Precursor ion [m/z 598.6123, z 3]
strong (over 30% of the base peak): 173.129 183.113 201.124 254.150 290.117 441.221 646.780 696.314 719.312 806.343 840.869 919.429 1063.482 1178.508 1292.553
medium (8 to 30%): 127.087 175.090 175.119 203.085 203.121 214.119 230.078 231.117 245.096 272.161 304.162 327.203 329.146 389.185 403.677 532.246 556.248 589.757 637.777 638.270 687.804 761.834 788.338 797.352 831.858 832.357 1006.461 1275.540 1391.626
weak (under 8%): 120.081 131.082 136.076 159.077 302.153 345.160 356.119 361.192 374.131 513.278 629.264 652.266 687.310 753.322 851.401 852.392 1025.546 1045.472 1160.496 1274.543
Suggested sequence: ISAMVNN(deam)GSLSYDHER
Estimated confidence: firm, 99%
Runners-up: none
Calculated mass: 1792.8050 Da
Precursor mass error: +5.6 ppm
Cleavages seen: 15 of 15
From protein: VIP36-like protein (LMAN2L, Q9H0V9)
Stretches of unproven order: none
Fragment assignments:
int. SA-CO: 131.082
Imm-Y: 136.076
int. SA: 159.077
a2: 173.129
int. AM-CO: 175.090
y1: 175.119
b2-H2O: 183.113
b2: 201.124
int. AM: 203.085
int. MV-CO: 203.121
int. VN: 214.119
int. NN(deam): 230.078
int. MV: 231.117
b3-H2O: 254.150
b3: 272.161
int. SAM: 290.117
int. AMV: 302.153
y2: 304.162
int. VNN(deam): 329.146
int. MVN: 345.160
int. NN(deam)GS: 374.131
int. SAMV: 389.185
y6++: 403.677
y3: 441.221
y9++: 532.246
y4: 556.248
y10++: 589.757
y11-H2O++: 637.777
y11-NH3++: 638.270
y11++: 646.780
y12-H2O++: 687.310
y12-NH3++: 687.804
y12++: 696.314
y5: 719.312
y13-NH3++: 753.322
y13++: 761.834
y6-H2O: 788.338
y14++: 797.352
y6: 806.343
y15-H2O++: 831.858
y15-NH3++: 832.357
y15++: 840.869
y7: 919.429
y8: 1006.461
y9-H2O: 1045.472
y9: 1063.482
y10-H2O: 1160.496
y10: 1178.508
y11-H2O: 1274.543
y11: 1292.553
y12: 1391.626

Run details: The specimen is from Homo sapiens. Fragmentation | HCD.